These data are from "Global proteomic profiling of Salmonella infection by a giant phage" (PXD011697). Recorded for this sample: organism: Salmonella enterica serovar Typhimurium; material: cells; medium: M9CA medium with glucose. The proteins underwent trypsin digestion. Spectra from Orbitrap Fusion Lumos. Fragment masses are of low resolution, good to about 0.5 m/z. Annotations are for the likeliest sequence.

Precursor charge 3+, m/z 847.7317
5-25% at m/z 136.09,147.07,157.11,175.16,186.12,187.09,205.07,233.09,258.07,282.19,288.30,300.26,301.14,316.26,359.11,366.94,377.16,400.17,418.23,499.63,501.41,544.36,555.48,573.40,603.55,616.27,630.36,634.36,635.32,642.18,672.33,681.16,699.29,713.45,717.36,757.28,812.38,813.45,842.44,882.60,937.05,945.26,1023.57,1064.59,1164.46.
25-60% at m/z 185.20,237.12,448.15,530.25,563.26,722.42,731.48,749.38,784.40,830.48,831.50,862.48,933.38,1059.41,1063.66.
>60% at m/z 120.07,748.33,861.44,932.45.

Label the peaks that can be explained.
147.07 is y1, 377.16 is y3, 448.15 is y4, 563.26 is y5, 282.19 is y5^2, 634.36 is y6, 748.33 is y7, 861.44 is y8, 932.45 is y9, 1063.66 is y10, 1164.46 is y11, 237.12 is b2, 400.17 is b3, 616.27 is b5, 717.36 is b6, 830.48 is b7, 501.41 is b9^2, 603.55 is b11^2, 699.29 is b6-H2O, 812.38 is b7-H2O, 258.07 is b4^2 or y2-H2O, 359.11 is b6^2 or y3-H2O, 120.07 is F immonium, 136.09 is Y immonium, 749.38 is y7 isotope, 862.48 is y8 isotope, 933.38 is y9 isotope, 1064.59 is y10 isotope

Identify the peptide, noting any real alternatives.
- VHYDTTLNGGFATTMALNADATEK	99%

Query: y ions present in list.
y1, y3, y4, y5, y6, y7, y8, y9, y10 and y11.

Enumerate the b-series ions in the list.
b2, b3, b5, b6, b7, b9 and b11.

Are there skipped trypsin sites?
None were missed.

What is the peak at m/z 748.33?
The annotation at m/z 748.33 is y7, which stands for the last 7 residues (NADATEK), charge 1+.